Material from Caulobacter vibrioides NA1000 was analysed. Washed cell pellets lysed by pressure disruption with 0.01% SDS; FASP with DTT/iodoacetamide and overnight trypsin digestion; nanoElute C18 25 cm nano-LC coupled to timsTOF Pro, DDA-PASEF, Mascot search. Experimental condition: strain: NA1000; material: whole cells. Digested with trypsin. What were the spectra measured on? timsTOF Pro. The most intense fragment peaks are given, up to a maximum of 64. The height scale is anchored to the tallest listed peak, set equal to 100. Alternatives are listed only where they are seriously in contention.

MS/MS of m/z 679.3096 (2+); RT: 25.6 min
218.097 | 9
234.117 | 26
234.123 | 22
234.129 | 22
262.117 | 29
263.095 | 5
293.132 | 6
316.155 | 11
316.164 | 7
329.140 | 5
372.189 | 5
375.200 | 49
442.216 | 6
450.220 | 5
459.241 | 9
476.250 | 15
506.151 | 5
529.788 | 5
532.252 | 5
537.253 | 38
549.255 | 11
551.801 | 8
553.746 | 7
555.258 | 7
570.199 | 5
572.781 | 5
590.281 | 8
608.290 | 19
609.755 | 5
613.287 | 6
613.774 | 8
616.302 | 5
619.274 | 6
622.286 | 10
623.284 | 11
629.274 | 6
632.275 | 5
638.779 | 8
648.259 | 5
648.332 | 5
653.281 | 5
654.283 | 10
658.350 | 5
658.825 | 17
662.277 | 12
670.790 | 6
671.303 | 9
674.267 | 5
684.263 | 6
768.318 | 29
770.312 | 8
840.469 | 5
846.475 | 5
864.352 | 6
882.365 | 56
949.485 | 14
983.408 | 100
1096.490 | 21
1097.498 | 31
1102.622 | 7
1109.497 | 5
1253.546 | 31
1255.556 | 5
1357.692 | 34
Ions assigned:
450.220: y4
537.253: y5
608.290: y6
768.318: y7
882.365: y8
983.408: y9
622.286: y11^2+
262.117: b2
375.200: b3
476.250: b4
590.281: y6-H2O
864.352: y8-H2O
613.287: y11-H2O^2+
613.774: y11-NH3^2+
234.123: a2
670.790: precursor-NH3^2+
Call: NFLTNC(cam)ASSTDK
Match probability: 99%
Other contenders: n/a
Mods: carbamidomethylation on C6; Molecular formula: C55H88N16O22S; Calculated mass: 1356.5980 Da; Error: +4.9 ppm; Matched intensity: 47%; Bonds covered: 8 of 11; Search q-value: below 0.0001; Protein match: TadG/vWA-family protein CpaL (cpaL, A0A0H3C404); Residues: 587-598; Observed mass: 1356.605 Da